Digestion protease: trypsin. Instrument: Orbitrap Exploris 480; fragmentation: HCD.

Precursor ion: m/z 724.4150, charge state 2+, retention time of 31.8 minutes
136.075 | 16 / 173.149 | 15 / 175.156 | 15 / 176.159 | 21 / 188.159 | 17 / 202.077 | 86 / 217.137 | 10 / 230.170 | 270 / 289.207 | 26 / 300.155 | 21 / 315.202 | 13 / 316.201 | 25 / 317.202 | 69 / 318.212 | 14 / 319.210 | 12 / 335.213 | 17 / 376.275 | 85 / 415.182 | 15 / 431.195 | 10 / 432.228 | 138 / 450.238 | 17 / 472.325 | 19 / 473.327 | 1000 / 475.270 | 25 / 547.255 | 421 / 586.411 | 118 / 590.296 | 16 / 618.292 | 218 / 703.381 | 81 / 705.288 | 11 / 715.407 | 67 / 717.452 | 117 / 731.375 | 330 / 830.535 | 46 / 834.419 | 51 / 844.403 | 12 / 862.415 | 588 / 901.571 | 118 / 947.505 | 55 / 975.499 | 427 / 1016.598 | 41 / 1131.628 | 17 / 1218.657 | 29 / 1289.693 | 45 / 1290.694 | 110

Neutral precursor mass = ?
1446.815 Da [(m/z − 1.00728) × 2].

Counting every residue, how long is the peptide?
Residues: 9.

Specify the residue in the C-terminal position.
It is lysine (K).

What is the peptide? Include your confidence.
[TMT6plex]-SDDAIMIPK[TMT6plex] [99%]

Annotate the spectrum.
y1 at 376.28, y2 at 473.33, y3 at 586.41, y4 at 717.45, y5 at 830.54, y6 at 901.57, y7 at 1016.60, y8 at 1131.63, b1 at 317.20, b2 at 432.23, b3 at 547.26, b4 at 618.29, b5 at 731.38, b6 at 862.42, b7 at 975.50, b6-H2O at 844.40, a1 at 289.21, a4 at 590.30, a5 at 703.38, a6 at 834.42, a7 at 947.51, prec-H2O^2 at 715.41, internal-DAI at 300.16, internal-DDAI at 415.18, internal-DAIM at 431.20, cleaved tag at 230.17

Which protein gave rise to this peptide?
FAD-dependent oxidoreductase (AOB46_15065, A0A0N0ZTN6, Chryseobacterium indologenes), residues 260 to 268; it is shared, with other genes numbering 5.

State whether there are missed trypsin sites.
Count: 0.